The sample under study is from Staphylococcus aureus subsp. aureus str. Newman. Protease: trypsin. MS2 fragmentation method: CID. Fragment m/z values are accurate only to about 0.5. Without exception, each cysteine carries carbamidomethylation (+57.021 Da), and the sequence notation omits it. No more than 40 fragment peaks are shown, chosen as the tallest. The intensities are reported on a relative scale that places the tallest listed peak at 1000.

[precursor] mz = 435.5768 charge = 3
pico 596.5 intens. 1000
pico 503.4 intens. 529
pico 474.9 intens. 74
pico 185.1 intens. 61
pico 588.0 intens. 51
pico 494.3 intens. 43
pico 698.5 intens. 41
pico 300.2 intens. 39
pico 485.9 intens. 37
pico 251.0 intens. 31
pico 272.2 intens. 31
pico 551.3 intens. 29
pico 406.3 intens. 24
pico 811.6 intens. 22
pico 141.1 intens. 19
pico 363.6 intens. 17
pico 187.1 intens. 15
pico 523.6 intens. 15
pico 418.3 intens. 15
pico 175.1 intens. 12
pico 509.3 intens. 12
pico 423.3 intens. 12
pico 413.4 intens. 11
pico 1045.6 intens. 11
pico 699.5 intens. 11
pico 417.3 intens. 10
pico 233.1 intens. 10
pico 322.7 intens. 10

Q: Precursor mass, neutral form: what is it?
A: Using (m/z − 1.00728) × 3, the mass is 1303.709 Da.

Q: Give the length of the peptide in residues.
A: The peptide is 10 residues long.

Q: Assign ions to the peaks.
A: 272.2 (a2), 300.2 (b2), 423.3 (y3), 474.9 (y7^2), 494.3 (b4), 503.4 (y8^2), 551.3 (y4), 596.5 (y9^2), 698.5 (y5), 699.5 (y5 13C), 811.6 (y6), 1045.6 (b8)

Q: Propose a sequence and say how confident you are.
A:
- IWGHLFQYIK, probability 99%